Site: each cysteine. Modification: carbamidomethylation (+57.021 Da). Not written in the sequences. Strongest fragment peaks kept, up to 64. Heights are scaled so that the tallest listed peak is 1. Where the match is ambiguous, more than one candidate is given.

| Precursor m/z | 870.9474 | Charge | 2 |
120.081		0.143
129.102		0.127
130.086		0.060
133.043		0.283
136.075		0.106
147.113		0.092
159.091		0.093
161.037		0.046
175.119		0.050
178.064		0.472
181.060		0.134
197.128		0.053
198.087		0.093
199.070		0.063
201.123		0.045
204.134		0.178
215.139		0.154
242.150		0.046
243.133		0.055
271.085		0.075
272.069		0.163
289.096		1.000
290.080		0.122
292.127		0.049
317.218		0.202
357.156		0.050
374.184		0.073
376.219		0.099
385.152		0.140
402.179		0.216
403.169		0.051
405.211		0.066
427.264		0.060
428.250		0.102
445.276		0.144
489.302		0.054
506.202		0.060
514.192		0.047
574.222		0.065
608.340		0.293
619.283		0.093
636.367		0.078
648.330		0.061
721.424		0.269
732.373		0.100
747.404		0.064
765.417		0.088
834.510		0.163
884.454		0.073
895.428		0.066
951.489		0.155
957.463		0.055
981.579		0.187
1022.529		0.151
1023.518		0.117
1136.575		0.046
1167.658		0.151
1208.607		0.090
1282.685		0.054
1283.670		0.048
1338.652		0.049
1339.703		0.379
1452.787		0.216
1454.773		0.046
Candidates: {"CQIGDWFILYQLGK": "fairly confident, 90%"}
Formula: C82H121N19O21S
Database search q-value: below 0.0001
Source protein: Innexin (inx, A0A7M7IWT8)
Residues: 321-334
Peak identities: 120.081 -> imm. F; 129.102 -> y1-H2O; 130.086 -> y1-NH3; 133.043 -> a1; 136.075 -> imm. Y; 147.113 -> y1; 159.091 -> imm. W; 204.134 -> y2; 242.150 -> int. QI; 271.085 -> b2-H2O; 272.069 -> b2-NH3; 289.096 -> b2; 292.127 -> int. YQ; 317.218 -> y3; 374.184 -> a3; 385.152 -> b3-NH3; 402.179 -> b3; 405.211 -> int. LYQ; 427.264 -> y4-H2O; 428.250 -> y4-NH3; 445.276 -> y4; 506.202 -> int. GDWF; 574.222 -> b5; 608.340 -> y5; 721.424 -> y6; 834.510 -> y7; 981.579 -> y8; 1167.658 -> y9; 1282.685 -> y10; 1339.703 -> y11; 1452.787 -> y12
Further peaks fit a co-eluting peptide: EICEWAWEFLTQK [z=2] - 243.133 -> b2; 376.219 -> y3; 489.302 -> y4; 636.367 -> y5; 765.417 -> y6; 951.489 -> y7; 1022.529 -> y8; 1208.607 -> y9

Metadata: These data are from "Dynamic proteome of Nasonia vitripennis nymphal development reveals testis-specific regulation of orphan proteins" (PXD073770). The specimen is from Nasonia vitripennis. Enzyme: trypsin. Acquired on Q Exactive HF.